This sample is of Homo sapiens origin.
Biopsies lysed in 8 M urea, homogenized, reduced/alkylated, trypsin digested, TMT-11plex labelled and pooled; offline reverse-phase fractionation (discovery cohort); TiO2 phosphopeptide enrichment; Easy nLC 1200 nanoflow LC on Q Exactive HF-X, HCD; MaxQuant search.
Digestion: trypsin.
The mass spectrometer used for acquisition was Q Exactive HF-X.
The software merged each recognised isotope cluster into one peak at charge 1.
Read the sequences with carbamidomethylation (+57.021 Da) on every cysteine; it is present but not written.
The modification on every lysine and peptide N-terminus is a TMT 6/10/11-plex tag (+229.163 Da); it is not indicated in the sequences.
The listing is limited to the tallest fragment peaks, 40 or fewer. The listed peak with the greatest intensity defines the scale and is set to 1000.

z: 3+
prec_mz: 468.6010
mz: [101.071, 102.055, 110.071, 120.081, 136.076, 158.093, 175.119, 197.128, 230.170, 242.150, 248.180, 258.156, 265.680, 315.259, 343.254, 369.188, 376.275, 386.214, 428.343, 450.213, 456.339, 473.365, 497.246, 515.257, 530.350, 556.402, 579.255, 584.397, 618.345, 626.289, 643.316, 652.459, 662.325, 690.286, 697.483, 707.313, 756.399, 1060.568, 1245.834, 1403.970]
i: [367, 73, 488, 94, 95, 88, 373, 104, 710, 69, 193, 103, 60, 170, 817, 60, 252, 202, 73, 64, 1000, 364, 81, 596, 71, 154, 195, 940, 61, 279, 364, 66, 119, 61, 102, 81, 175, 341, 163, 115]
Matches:
* LLQLQEQM(+15.99)R	99%
Modifications: oxidation on M8
Calculated mass: 1402.7805 Da
Error: +0.5 ppm
Explained intensity: 69%
Cleavages seen: 7 of 8
From protein: Desmoplakin (DSP, P15924)
Position in protein: 142-150
Protein's organism: Homo sapiens
Observed mass: 1402.781 Da
Stretches of unproven order: Q7-M8
Marked peaks:
- imm. Q, 101.071
- imm. E, 102.055
- y1-NH3, 158.093
- y1, 175.119
- cleaved tag, 230.170
- int(LQ), 242.150
- y2-CH4SO, 258.156
- a1, 315.259
- b1, 343.254
- y3-CH4SO, 386.214
- a2, 428.343
- y3, 450.213
- b2, 456.339
- y4-CH4SO, 515.257
- a3, 556.402
- y4, 579.255
- b3, 584.397
- y5-CH4SO, 643.316
- y5-NH3, 690.286
- b4, 697.483
- y5, 707.313
- y6-CH4SO, 756.399